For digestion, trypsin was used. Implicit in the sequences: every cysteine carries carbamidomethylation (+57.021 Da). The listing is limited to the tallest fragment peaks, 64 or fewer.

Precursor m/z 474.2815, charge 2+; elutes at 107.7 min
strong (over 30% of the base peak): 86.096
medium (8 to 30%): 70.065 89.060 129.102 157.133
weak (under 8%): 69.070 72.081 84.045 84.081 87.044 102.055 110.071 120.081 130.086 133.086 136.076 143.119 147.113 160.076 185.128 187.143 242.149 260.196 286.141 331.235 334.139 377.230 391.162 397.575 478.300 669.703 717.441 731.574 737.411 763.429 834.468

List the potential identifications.
IAGLDFALK
Confidence: 99%

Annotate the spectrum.
84.081 → imm(K-NH3)
86.096 → imm(L/I)
120.081 → imm(F)
129.102 → y1-H2O
130.086 → y1-NH3
147.113 → y1
157.133 → a2
185.128 → b2
242.149 → b3
260.196 → y2
331.235 → y3
334.139 → int DFA
478.300 → y4
763.429 → y7
834.468 → y8

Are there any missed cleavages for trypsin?
It has none.

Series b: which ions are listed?
b2 and b3.

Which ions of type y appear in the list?
y1, y2, y3, y4, y7 and y8.

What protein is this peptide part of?
UDP-N-acetylmuramoyl-L-alanyl-D-glutamate--2,6-diaminopimelate ligase (murE, O26027, Helicobacter pylori), residues 153 to 161.